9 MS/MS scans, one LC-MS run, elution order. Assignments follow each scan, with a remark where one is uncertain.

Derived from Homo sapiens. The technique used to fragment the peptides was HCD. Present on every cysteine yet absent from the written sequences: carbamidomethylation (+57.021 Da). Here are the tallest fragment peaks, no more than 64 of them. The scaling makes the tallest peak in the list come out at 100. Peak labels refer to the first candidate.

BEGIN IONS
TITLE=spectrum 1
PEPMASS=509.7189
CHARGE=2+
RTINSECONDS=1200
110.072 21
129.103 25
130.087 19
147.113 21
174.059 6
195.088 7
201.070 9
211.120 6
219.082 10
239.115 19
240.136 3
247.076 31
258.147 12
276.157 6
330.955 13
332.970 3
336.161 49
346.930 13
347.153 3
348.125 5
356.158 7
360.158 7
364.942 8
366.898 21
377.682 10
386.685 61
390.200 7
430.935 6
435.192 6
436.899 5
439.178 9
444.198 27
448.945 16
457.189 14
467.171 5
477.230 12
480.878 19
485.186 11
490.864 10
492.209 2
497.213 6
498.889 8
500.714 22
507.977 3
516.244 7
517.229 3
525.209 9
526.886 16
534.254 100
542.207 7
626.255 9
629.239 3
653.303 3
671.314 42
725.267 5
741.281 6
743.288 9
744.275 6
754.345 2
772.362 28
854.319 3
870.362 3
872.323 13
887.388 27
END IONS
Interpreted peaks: 147.113 [y1], 276.157 [y2], 390.200 [y3], 477.230 [y4], 534.254 [y5], 671.314 [y6], 336.161 [y6^2], 772.362 [y7], 386.685 [y7^2], 887.388 [y8], 444.198 [y8^2], 247.076 [b2], 348.125 [b3], 485.186 [b4], 542.207 [b5], 629.239 [b6], 743.288 [b7], 872.323 [b8], 129.103 [y1-H2O], 130.087 [y1-NH3], 258.147 [y2-H2O], 516.244 [y5-H2O], 517.229 [y5-NH3], 653.303 [y6-H2O], 754.345 [y7-H2O], 377.682 [y7-H2O^2], 870.362 [y8-NH3], 435.192 [y8-H2O^2], 467.171 [b4-H2O], 725.267 [b7-H2O], 854.319 [b8-H2O], 219.082 [a2], 457.189 [a4], 500.714 [precursor-H2O^2], 195.088 [HG internal], 211.120 [TH-CO internal], 239.115 [TH internal], 110.072 [H immonium]
Candidates:
* MDTHGSNEK: 0.99
Modifications: none; Precursor error: +4.6 ppm; Backbone bonds with an ion: 8 of 8

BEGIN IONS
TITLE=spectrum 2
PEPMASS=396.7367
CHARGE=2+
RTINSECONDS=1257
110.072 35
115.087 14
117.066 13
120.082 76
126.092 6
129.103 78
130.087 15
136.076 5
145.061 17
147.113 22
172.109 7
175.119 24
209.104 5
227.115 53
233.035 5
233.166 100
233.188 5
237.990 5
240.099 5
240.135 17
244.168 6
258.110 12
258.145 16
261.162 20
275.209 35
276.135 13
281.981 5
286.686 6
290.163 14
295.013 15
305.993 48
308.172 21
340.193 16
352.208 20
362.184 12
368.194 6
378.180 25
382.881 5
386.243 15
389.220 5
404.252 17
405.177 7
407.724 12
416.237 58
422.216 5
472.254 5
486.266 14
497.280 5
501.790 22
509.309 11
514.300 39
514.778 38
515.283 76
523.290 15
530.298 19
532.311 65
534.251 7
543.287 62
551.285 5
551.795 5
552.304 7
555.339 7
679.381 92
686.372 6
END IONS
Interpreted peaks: 147.113 [y1], 275.209 [y2], 404.252 [y3], 532.311 [y4], 679.381 [y5], 340.193 [y5^2], 261.162 [b2], 389.220 [b3], 129.103 [y1-H2O], 130.087 [y1-NH3], 386.243 [y3-H2O], 514.300 [y4-H2O], 515.283 [y4-NH3], 258.145 [y4-NH3^2], 233.166 [a2], 240.099 [QE-H2O internal], 258.110 [QE internal], 276.135 [FQ internal], 405.177 [FQE internal], 120.082 [F immonium]
Candidates:
* LFQEKK: 0.98
Modifications: none; Precursor error: +5.9 ppm; Backbone bonds with an ion: 5 of 5

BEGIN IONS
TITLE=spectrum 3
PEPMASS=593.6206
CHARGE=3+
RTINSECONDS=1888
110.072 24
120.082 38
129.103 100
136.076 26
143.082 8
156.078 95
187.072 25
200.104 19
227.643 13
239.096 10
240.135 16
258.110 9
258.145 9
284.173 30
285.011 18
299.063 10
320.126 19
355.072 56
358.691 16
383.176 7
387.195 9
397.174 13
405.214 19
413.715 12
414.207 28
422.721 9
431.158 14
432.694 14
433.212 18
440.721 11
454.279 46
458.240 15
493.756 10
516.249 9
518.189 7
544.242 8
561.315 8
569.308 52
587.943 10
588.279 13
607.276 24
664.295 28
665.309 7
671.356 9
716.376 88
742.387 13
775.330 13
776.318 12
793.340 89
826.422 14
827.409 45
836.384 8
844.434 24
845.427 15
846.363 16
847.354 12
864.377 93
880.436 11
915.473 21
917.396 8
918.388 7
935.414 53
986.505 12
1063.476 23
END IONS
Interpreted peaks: 156.078 [y1], 284.173 [y2], 454.279 [y4], 227.643 [y4^2], 569.308 [y5], 716.376 [y6], 358.691 [y6^2], 844.434 [y7], 422.721 [y7^2], 915.473 [y8], 458.240 [y8^2], 986.505 [y9], 493.756 [y9^2], 258.145 [b2], 607.276 [b5], 664.295 [b6], 793.340 [b7], 397.174 [b7^2], 864.377 [b8], 432.694 [b8^2], 935.414 [b9], 1063.476 [b10], 826.422 [y7-H2O], 827.409 [y7-NH3], 413.715 [y7-H2O^2], 414.207 [y7-NH3^2], 240.135 [b2-H2O], 775.330 [b7-H2O], 776.318 [b7-NH3], 846.363 [b8-H2O], 847.354 [b8-NH3], 917.396 [b9-H2O], 918.388 [b9-NH3], 836.384 [a8], 587.943 [precursor-NH3^3], 143.082 [AA internal], 187.072 [EG internal], 200.104 [AQ internal], 258.110 [GEA internal], 320.126 [FDG internal], 433.212 [FDGL internal], 110.072 [H immonium], 120.082 [F immonium], 136.076 [Y immonium], 588.279 [precursor-NH3^3 13C]
Candidates:
* KEEGYGEAAQFDGLKH: 0.99
Modifications: none; Precursor error: +7.2 ppm; Backbone bonds with an ion: 11 of 15

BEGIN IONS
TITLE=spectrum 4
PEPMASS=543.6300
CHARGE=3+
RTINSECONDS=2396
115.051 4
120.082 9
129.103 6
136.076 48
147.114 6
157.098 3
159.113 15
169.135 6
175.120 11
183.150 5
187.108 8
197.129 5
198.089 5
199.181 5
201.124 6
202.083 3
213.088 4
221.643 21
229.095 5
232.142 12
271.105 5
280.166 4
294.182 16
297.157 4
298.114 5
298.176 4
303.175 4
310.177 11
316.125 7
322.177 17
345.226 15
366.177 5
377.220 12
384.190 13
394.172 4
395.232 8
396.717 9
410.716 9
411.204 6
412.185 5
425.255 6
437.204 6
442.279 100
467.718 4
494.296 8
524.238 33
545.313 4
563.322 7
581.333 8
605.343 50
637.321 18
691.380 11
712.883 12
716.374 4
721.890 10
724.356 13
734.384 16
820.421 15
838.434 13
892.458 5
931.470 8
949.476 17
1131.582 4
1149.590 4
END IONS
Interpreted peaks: 175.120 [y1], 232.142 [y2], 345.226 [y3], 442.279 [y4], 221.643 [y4^2], 605.343 [y5], 303.175 [y5^2], 734.384 [y6], 892.458 [y8], 949.476 [y9], 1149.590 [y11], 721.890 [y14^2], 187.108 [b2], 581.333 [b6], 425.255 [y4-NH3], 716.374 [y6-H2O], 931.470 [y9-H2O], 1131.582 [y11-H2O], 712.883 [y14-H2O^2], 563.322 [b6-H2O], 159.113 [a2], 115.051 [GG internal], 129.103 [VG-CO internal], 157.098 [VG internal], 169.135 [PV-CO internal], 197.129 [PV internal], 201.124 [VT internal], 280.166 [PVT-H2O internal], 294.182 [PPV internal], 298.176 [PVT internal], 395.232 [PPVT internal], 494.296 [PPVTV internal], 136.076 [Y immonium]
Candidates:
* VSPPVTVGGTEYPLGR: 0.99
Modifications: none; Precursor error: +6.9 ppm; Backbone bonds with an ion: 11 of 15

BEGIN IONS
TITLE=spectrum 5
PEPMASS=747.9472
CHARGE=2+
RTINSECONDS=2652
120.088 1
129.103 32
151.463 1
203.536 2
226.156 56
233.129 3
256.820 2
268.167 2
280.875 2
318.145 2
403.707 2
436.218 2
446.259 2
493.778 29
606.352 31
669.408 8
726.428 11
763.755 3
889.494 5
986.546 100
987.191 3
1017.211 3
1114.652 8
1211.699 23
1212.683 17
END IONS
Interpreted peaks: 669.408 [y6], 726.428 [y7], 889.494 [y8], 986.546 [y9], 493.778 [y9^2], 1114.652 [y10], 1211.699 [y11], 606.352 [y11^2], 226.156 [PK internal], 268.167 [GIP internal], 318.145 [PYG internal]
Candidates:
* LGIPKPYGPIINGR: 0.90
Modifications: none; Precursor error: +5.4 ppm; Backbone bonds with an ion: 6 of 13

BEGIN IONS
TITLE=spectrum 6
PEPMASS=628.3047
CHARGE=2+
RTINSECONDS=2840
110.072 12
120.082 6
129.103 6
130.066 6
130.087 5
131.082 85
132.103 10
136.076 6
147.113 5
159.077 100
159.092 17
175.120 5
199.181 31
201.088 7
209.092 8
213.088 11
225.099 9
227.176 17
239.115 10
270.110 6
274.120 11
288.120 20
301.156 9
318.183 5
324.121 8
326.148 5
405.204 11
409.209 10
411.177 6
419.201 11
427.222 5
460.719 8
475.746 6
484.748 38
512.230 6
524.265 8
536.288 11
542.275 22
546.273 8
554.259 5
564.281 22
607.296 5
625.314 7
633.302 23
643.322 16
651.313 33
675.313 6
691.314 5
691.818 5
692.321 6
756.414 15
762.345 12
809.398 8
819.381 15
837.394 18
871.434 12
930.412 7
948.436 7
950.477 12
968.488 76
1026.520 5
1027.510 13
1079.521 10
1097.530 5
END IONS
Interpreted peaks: 132.103 [y1], 318.183 [y2], 542.275 [y4], 643.322 [y5], 756.414 [y6], 871.434 [y7], 968.488 [y8], 484.748 [y8^2], 1097.530 [y9], 159.077 [b2], 288.120 [b3], 524.265 [y4-H2O], 625.314 [y5-H2O], 950.477 [y8-H2O], 475.746 [y8-H2O^2], 1079.521 [y9-H2O], 270.110 [b3-H2O], 131.082 [a2], 201.088 [AE internal], 213.088 [PD internal], 225.099 [HS internal], 239.115 [TH internal], 274.120 [SW internal], 326.148 [THS internal], 411.177 [HSW internal], 427.222 [PDLT internal], 512.230 [THSW internal], 564.281 [PDLTH internal], 651.313 [PDLTHS internal], 110.072 [H immonium], 159.092 [W immonium]
Candidates:
* SAEPDLTHSWL: 0.99
Modifications: none; Precursor error: +5.4 ppm; Backbone bonds with an ion: 8 of 10

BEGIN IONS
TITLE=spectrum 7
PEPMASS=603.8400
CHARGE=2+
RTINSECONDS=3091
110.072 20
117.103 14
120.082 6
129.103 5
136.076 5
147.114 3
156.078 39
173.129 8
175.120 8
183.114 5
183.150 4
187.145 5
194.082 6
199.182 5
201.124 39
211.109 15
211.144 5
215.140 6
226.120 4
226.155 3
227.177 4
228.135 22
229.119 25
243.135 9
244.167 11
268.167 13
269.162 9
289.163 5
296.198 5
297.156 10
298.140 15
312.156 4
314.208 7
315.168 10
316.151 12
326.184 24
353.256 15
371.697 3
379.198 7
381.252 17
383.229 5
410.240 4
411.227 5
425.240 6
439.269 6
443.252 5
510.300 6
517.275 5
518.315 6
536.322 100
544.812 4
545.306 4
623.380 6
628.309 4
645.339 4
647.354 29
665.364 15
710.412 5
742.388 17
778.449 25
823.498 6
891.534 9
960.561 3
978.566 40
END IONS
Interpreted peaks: 156.078 [y1], 269.162 [y2], 326.184 [y3], 439.269 [y4], 536.322 [y5], 665.364 [y6], 778.449 [y7], 891.534 [y8], 978.566 [y9], 228.135 [b2], 315.168 [b3], 647.354 [y6-H2O], 960.561 [y9-H2O], 544.812 [y10-H2O^2], 545.306 [y10-NH3^2], 211.109 [b2-NH3], 297.156 [b3-H2O], 298.140 [b3-NH3], 410.240 [b4-H2O], 411.227 [b4-NH3], 173.129 [SL-CO internal], 183.114 [SL-H2O internal], 183.150 [PL-CO internal], 199.182 [LL-CO internal], 201.124 [SL internal], 211.144 [PL internal], 215.140 [LE-CO internal], 227.177 [LL internal], 243.135 [LE internal], 268.167 [PLG internal], 296.198 [SLL-H2O internal], 314.208 [SLL internal], 381.252 [PLGL internal], 443.252 [SLLE internal], 110.072 [H immonium]
Candidates:
* VQSLLEPLGLH selected as M+1: 0.70
* VQ[+0.9840]SLLEPLGLH: 0.20
The 1 Da shift has two readings: isotope or deamidation.

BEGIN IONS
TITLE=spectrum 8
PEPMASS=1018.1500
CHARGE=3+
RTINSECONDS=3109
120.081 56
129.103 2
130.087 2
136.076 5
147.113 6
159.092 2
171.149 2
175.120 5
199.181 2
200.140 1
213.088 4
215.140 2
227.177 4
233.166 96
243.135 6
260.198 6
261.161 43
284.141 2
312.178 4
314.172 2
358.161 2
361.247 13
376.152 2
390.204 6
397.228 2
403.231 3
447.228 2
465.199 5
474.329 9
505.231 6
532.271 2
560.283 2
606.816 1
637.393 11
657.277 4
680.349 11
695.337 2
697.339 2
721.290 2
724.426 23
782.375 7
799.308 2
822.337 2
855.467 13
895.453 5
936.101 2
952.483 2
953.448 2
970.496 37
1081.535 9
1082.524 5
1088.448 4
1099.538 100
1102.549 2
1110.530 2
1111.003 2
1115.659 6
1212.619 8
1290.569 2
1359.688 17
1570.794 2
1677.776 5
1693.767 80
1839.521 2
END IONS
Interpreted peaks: 147.113 [y1], 260.198 [y2], 361.247 [y3], 474.329 [y4], 637.393 [y5], 724.426 [y6], 855.467 [y7], 970.496 [y8], 1099.538 [y9], 1212.619 [y10], 606.816 [y10^2], 1359.688 [y11], 680.349 [y11^2], 1693.767 [b14], 129.103 [y1-H2O], 130.087 [y1-NH3], 952.483 [y8-H2O], 1081.535 [y9-H2O], 1082.524 [y9-NH3], 215.140 [LT internal], 233.166 [FL-CO internal], 243.135 [LE internal], 261.161 [FL internal], 358.161 [LED internal], 390.204 [FLE internal], 505.231 [FLED internal], 120.081 [F immonium], 136.076 [Y immonium]
Candidates:
* YVCRVM[+15.9949]DTHGSNEKFLEDMSYLTLK: 0.90
Modifications: oxidation on M6; Precursor error: +4.6 ppm; Backbone bonds with an ion: 11 of 24

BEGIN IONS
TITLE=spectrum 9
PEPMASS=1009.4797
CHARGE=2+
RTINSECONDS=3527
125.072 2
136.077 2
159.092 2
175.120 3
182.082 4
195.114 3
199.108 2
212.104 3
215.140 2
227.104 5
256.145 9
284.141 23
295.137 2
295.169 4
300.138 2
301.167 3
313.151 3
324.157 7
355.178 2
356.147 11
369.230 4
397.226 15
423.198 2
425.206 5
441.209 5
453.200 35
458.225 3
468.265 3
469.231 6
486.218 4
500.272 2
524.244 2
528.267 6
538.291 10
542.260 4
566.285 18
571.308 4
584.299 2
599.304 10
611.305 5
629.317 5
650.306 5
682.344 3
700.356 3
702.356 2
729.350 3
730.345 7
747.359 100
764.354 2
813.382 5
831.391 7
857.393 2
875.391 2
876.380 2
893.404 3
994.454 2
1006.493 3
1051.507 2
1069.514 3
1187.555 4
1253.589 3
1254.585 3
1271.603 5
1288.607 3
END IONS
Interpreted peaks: 182.082 [y1], 295.169 [y2], 650.306 [y5], 747.359 [y6], 1187.555 [y10], 1288.607 [y11], 300.138 [b3], 486.218 [b4], 599.304 [b5], 730.345 [b6], 831.391 [b7], 1271.603 [b11], 729.350 [y6-H2O], 813.382 [b7-H2O], 1253.589 [b11-H2O], 1254.585 [b11-NH3], 458.225 [a4], 571.308 [a5], 195.114 [PP internal], 199.108 [TP internal], 212.104 [PN internal], 227.104 [PE internal], 256.145 [PW-CO internal], 284.141 [PW internal], 313.151 [TPN internal], 324.157 [PPE internal], 355.178 [APW internal], 356.147 [PEE internal], 397.226 [PWI internal], 441.209 [PNTQ internal], 453.200 [PPEE internal], 468.265 [APWI internal], 469.231 [PEEL internal], 528.267 [PWIM internal], 566.285 [PPEEL internal], 629.317 [PWIMT internal], 136.077 [Y immonium], 159.092 [W immonium]
Candidates:
* MAPWIMTPNTQPPEELY: 0.99
Modifications: none; Precursor error: +6.1 ppm; Backbone bonds with an ion: 9 of 16